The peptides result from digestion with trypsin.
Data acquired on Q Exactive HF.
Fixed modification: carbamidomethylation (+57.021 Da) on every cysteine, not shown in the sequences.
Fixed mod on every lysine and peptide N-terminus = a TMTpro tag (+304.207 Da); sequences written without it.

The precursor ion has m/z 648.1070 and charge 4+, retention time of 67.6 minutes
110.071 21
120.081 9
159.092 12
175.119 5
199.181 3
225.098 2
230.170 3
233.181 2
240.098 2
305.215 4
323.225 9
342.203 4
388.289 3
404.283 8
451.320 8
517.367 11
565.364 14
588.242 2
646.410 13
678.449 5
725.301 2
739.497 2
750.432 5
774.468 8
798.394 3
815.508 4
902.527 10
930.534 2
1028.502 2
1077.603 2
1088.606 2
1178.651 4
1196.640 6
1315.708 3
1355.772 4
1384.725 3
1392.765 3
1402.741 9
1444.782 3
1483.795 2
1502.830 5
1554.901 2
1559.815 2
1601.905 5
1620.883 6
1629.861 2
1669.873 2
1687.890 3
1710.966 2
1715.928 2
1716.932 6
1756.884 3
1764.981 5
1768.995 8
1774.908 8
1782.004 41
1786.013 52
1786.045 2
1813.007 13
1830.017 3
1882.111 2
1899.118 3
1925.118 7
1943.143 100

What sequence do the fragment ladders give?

Taking the precursor at m/z 648.1070 with its charge of 4+, we get a neutral mass of 2588.399 Da.

From a start of water plus a proton (19.018), the y ions read from the C-terminal end:
y1 451.320: +432.302 = K(+304.21)
y2 565.364: +114.044 = N
y3 678.449: +113.085 = L/I
y4 815.508: +137.059 = H
y5 930.534: +115.026 = D
y6 1077.603: +147.069 = F
y7 1178.651: +101.048 = T
y8 1315.708: +137.057 = H
y9 1402.741: +87.033 = S
y11 1687.890: +285.149 = a gap (could be E + R, or V + W, in either order)
Step from the last y ion to MH+: 901.52 = residues left unassigned

b ions: N-terminus first, starting mass one proton (1.007):
b1 404.283: +403.276 = V with the terminal +304.21
b2 517.367: +113.084 = L/I
b3 646.410: +129.043 = E
b4 774.468: +128.058 = Q
b5 902.527: +128.059 = Q
b6 1088.606: +186.079 = W
b? 1774.908: +686.302 = residues left unassigned

Across the two ladders, b 1088.606 to the complement of y 1402.741: 99.07 = V

Matched peptide: VLEQQWVSHTFDHINK. Calculated mass: 2588.400 Da. The steps do not tell L from I, so the letters chosen there are not shown by the ladders.

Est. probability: 99%
Peak labels: 110.071 is Imm-H; 565.364 is y2; 646.410 is b3; 159.092 is Imm-W; 517.367 is b2; 902.527 is b5; 120.081 is Imm-F; 1402.741 is y9; 451.320 is y1; 404.283 is b1; 1774.908 is b12; 774.468 is b4; 678.449 is y3; 1178.651 is y7; 305.215 is cleaved tag; 815.508 is y4; 1315.708 is y8; 1384.725 is y9-18; 1687.890 is y11; 1077.603 is y6; 930.534 is y5; 1088.606 is b6; 1669.873 is y11-18; 1483.795 is y10-18